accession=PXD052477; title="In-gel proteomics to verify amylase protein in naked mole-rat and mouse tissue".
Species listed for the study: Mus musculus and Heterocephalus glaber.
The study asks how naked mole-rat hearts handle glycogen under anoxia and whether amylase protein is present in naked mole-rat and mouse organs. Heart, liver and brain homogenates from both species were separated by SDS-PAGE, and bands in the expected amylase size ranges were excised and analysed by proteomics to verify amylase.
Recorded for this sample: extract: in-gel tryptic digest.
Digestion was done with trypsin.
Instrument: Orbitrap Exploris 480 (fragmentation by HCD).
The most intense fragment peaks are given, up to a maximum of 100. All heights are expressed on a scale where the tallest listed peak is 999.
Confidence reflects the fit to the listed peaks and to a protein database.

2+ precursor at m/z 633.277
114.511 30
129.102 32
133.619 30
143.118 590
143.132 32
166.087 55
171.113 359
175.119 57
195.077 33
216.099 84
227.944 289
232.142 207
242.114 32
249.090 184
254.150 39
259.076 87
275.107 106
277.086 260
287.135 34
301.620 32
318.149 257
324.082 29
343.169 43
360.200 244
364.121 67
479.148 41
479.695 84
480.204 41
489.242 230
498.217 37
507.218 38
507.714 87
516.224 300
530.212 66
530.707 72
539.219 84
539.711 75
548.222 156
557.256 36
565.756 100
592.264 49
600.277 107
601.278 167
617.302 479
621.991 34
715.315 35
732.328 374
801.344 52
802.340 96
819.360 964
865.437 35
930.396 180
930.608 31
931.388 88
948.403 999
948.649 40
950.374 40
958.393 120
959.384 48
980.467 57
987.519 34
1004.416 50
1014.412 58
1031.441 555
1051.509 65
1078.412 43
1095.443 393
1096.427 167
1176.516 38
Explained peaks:
- y1, 175.119
- y2, 232.142
- y3, 360.200
- y4, 489.242
- y5, 617.302
- y6, 732.328
- y7, 819.360
- y8, 948.403
- y9, 1095.443
- y9^2+, 548.222
- b2, 171.113
- b3, 318.149
- y3-17, 343.169
- y5-17, 600.277
- y7-18, 801.344
- y7-17, 802.340
- y8-18, 930.396
- y9-64, 1031.441
- y9-17, 1078.412
- y9-64^2+, 516.224
- y9-18^2+, 539.219
- y9-17^2+, 539.711
- b3-64, 254.150
- a2, 143.118
- precursor-64^2+, 601.278
- int(M(ox)E-28), 249.090
- int(M(ox)E-18), 259.076
- int(M(ox)E), 277.086
- int(M(ox)ES), 364.121
- int(M(ox)ESD), 479.148
Proposed sequence: AVM(ox)ESDQEQGR, firm
PTMs: oxidation on M3; Calculated monoisotopic mass: 1264.5354 Da; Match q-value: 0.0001; Order not fixed by the main ion series: A1-V2